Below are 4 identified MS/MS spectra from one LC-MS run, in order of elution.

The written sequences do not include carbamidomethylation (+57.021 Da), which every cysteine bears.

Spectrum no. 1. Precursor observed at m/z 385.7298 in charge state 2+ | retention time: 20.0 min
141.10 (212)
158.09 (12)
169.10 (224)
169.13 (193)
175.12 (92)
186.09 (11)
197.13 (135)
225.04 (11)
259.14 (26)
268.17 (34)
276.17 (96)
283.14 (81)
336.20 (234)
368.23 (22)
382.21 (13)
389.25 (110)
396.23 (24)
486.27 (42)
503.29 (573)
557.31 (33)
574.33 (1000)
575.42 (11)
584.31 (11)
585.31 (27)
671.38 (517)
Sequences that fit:
#1 VPANITR | 99%
Modifications: none; Backbone bonds with an ion: 6 of 6; Species: Homo sapiens; Residues the ladder does not order: none
Peaks accounted for: y_1 175.12, y_2 276.17, y_3 389.25, y_4 503.29, y_5 574.33, y_6 671.38, y_6++ 336.20, b_2 197.13, b_3 268.17, b_4 382.21, y_1-NH3 158.09, y_2-NH3 259.14, y_4-NH3 486.27, y_5-NH3 557.31, a_2 169.13, int. PA-CO 141.10, int. PA 169.10, int. AN 186.09, int. PAN 283.14, int. PANI 396.23

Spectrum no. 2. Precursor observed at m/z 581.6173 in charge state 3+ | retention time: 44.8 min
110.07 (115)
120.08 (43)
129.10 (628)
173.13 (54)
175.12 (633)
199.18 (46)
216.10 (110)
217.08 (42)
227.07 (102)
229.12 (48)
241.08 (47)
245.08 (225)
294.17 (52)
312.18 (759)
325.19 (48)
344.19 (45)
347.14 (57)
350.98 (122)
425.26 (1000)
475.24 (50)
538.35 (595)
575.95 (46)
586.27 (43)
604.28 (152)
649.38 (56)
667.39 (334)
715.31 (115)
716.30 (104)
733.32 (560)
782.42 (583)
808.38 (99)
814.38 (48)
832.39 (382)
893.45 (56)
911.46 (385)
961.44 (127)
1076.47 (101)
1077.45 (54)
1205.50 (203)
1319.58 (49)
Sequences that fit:
#1 KSQMEEVQ[+0.9840]DELIHR | 99%
Modifications: deamidation on Q8; Backbone bonds with an ion: 11 of 13; Species: Homo sapiens; Residues the ladder does not order: K1-Q3
Peaks accounted for: y_1 175.12, y_2 312.18, y_3 425.26, y_4 538.35, y_5 667.39, y_6 782.42, y_7 911.46, b_3 344.19, b_4 475.24, b_5 604.28, b_6 733.32, b_7 832.39, b_8 961.44, b_9 1076.47, b_10 1205.50, y_2-H2O 294.17, y_5-H2O 649.38, y_5-H2O++ 325.19, y_7-H2O 893.45, b_4-H2O++ 229.12, b_5-H2O 586.27, b_6-H2O 715.31, b_6-NH3 716.30, b_7-H2O 814.38, parent-NH3+++ 575.95, int. SQ 216.10, int. Q[+0.9840]D-CO 217.08, int. Q[+0.9840]D 245.08, int. SQM 347.14, Imm-H 110.07

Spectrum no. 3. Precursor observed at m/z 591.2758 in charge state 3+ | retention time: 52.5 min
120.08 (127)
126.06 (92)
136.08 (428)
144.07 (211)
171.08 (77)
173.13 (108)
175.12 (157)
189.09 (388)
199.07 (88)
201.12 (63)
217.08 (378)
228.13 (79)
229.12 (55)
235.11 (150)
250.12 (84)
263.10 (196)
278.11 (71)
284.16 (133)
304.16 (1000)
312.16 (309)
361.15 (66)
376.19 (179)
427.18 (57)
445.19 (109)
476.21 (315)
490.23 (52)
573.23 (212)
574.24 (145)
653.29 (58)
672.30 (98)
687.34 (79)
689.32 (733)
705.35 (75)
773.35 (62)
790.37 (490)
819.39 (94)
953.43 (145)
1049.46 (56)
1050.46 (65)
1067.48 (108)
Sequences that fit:
#1 DTIDFLNYTVNGDER | 99%
Modifications: none; Backbone bonds with an ion: 9 of 14; Species: Homo sapiens; Residues the ladder does not order: D1-T2, I3-D4, F5-L6, V10-N11, G12-D13
Peaks accounted for: y_1 175.12, y_2 304.16, y_4 476.21, y_6 689.32, y_7 790.37, y_8 953.43, y_9 1067.48, b_2 217.08, b_4 445.19, b_6 705.35, b_7 819.39, y_5-NH3 573.23, y_6-NH3 672.30, y_7-NH3 773.35, y_9-H2O 1049.46, b_2-H2O 199.07, b_3-H2O 312.16, b_4-H2O 427.18, b_6-H2O 687.34, a_2 189.09, int. TV-CO 173.13, int. TV 201.12, int. LN 228.13, int. ID 229.12, int. DF-CO 235.11, int. NY-CO 250.12, int. DF 263.10, int. NY 278.11, int. IDF 376.19, int. DFLN 490.23, Imm-F 120.08, Imm-Y 136.08, y_9-H2O 13C 1050.46

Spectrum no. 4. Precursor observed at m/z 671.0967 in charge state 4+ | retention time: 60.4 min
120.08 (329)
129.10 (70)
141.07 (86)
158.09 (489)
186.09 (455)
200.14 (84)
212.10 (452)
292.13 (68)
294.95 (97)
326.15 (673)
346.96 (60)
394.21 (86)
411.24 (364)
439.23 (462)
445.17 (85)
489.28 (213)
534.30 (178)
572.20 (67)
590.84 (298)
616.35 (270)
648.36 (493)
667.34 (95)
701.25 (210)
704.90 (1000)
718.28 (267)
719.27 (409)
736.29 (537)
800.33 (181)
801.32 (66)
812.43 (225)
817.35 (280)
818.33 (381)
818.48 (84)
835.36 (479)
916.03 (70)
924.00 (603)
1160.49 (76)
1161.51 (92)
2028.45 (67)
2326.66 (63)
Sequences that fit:
#1 NASGDSGFVPNNILDIVRPPESGLGR | 90%
Modifications: none; Backbone bonds with an ion: 12 of 25; Species: Homo sapiens; Residues the ladder does not order: N1-A2, S3-D5, S6-F8, P10-N11, V17-R18, P19-E21, S22-R26
Peaks accounted for: y_5 489.28, y_8 812.43, y_10++ 534.30, y_11++ 590.84, y_12++ 648.36, y_13++ 704.90, y_15++ 818.48, y_17++ 924.00, y_17+++ 616.35, b_2 186.09, b_5 445.17, b_8 736.29, b_9 835.36, b_12 1160.49, b_7-NH3 572.20, b_8-H2O 718.28, b_8-NH3 719.27, b_9-H2O 817.35, b_9-NH3 818.33, a_2 158.09, int. PN 212.10, int. SGF 292.13, int. PNN 326.15, int. PNNI 439.23, int. PNNILD 667.34, Imm-F 120.08

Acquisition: The sample comes from Homo sapiens. enzyme=trypsin. The fragmentation method was HCD.